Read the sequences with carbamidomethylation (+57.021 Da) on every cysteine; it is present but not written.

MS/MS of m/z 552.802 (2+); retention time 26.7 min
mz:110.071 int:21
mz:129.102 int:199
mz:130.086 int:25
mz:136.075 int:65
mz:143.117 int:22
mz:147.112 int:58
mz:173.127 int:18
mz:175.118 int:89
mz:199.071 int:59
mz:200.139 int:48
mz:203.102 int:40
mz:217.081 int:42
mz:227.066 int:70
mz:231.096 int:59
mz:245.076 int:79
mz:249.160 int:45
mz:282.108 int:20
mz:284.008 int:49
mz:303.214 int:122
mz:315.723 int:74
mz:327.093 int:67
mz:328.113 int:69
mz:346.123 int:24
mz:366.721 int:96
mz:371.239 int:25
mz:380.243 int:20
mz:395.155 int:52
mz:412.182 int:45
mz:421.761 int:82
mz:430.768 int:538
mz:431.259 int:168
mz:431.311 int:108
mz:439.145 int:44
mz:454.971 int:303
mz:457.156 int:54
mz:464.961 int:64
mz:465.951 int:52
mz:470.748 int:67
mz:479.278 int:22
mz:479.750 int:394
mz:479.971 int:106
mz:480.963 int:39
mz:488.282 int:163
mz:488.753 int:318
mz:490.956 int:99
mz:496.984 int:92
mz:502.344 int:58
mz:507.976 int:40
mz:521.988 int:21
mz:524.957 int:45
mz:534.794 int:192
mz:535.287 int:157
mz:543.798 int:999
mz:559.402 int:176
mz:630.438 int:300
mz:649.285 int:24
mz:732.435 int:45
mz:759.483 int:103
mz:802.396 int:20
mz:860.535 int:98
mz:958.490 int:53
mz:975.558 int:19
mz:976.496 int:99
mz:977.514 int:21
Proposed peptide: EDTEAKKRK (99%)
Mods: none
Chemical formula: C45H81N15O17
Calculated mass: 1103.5935 Da
Matched intensity: 61%
Backbone bonds with an ion: 8 of 8
Species: Homo sapiens
Stretches of unproven order: none
Identified fragments: 129.102: y1-H2O, 130.086: y1-NH3, 147.112: y1, 200.139: int AK, 203.102: int TE-CO, 217.081: a2, 227.066: b2-H2O, 231.096: int TE, 245.076: b2, 303.214: y2, 315.723: y5 2+, 328.113: b3-H2O, 346.123: b3, 371.239: y6-H2O 2+, 380.243: y6 2+, 421.761: y7-H2O 2+, 430.768: y7 2+, 431.311: y3, 457.156: b4-H2O, 470.748: b8-H2O 2+, 479.278: y8-H2O 2+, 479.750: b8 2+, 488.282: y8 2+, 543.798: precursor-H2O 2+, 559.402: y4, 630.438: y5, 759.483: y6, 802.396: b7, 860.535: y7, 958.490: b8, 975.558: y8

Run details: The biological material was derived from Homo sapiens. Ions fragmented via HCD.